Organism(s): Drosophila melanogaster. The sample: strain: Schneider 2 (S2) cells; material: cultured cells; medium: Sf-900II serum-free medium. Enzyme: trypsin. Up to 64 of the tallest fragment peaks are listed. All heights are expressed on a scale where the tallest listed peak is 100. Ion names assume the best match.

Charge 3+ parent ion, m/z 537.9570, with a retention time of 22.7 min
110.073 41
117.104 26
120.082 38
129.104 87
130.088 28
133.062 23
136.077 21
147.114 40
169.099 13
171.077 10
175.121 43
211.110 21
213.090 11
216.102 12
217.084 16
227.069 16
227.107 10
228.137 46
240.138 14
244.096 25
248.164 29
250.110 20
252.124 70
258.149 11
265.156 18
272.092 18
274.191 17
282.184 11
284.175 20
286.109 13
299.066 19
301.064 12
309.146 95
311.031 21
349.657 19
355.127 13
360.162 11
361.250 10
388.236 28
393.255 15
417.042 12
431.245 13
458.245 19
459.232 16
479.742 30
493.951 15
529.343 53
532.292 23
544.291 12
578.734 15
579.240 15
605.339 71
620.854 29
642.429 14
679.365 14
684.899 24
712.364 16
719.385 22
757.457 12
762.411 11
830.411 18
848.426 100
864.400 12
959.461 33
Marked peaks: y1-H2O at 129.104 | y1-NH3 at 130.088 | y1 at 147.114 | a2 at 216.102 | b2-NH3 at 227.069 | b2 at 244.096 | y2 at 248.164 | y3 at 361.250 | y5 at 529.343 | precursor-NH3(3+) at 532.292 | y11(2+) at 620.854 | y6 at 642.429 | y12(2+) at 684.899 | y7 at 757.457
Top candidate: DQKPEKEDLPAITK, probability 0.99
Modified residues: none; Chemical formula: C70H118N18O25; Calculated mass: 1610.8516 Da; Error: -1.5 ppm; Explained intensity: 25%; Bond coverage: 8 of 13; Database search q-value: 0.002; Protein match: Surfeit locus protein 6 homolog (Surf6, Q9VDS6); Location: 21-34; Organism: Drosophila melanogaster